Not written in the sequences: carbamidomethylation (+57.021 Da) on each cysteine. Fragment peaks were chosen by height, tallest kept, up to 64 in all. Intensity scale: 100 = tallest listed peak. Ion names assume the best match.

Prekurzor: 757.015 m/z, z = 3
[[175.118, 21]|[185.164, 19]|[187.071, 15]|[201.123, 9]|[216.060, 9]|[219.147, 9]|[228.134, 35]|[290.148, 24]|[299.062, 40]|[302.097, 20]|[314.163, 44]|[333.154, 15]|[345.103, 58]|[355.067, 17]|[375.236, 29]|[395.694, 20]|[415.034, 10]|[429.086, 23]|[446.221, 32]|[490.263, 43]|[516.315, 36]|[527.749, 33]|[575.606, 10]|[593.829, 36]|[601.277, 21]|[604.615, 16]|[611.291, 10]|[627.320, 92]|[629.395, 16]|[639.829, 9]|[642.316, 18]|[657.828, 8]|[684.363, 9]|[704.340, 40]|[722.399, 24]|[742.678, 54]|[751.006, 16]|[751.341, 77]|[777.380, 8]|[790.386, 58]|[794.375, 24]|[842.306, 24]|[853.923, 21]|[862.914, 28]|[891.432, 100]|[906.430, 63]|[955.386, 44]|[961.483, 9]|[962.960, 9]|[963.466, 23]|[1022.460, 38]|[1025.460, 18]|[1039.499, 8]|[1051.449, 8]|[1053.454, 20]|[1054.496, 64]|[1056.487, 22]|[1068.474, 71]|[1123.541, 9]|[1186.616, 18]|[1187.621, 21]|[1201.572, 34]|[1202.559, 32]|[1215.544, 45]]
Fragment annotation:
y1: 175.12
int(GE): 187.07
int(IS): 201.12
b2: 216.06
y5 2+: 314.16
b3: 345.10
y3: 375.24
y6 2+: 395.69
y7 2+: 446.22
y4: 490.26
y8 2+: 527.75
y9 2+: 601.28
y5: 627.32
y15 3+: 642.32
y10 2+: 657.83
y17 3+: 704.34
prec-H2O 3+: 751.01
prec-NH3 3+: 751.34
y6: 790.39
y12 2+: 794.38
b7: 842.31
y13 2+: 862.91
y7: 891.43
y14 2+: 906.43
b8: 955.39
y15 2+: 962.96
y8: 1054.50
b9: 1068.47
y9: 1201.57
b10: 1215.54
Candidates, best first: {"(+43.01)-DGEISHCLLFYTYHDVTR": 0.99}
Mods: carbamylation on the N-terminus; Molecular formula: C100H145N27O32S; Calculated monoisotopic mass: 2268.0270 Da; Source protein: RecQ-like DNA helicase BLM (BLM, P54132); Taxon: Homo sapiens; Precursor neutral mass: 2268.023 Da

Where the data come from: Sample organism: Homo sapiens. Sample conditions: strain: U2OS; treatment: hydroxyurea; time: 24 h; extract: His10-SUMO-2 conjugate purification (denaturing). The proteins had been digested by trypsin. The fragments were produced by HCD.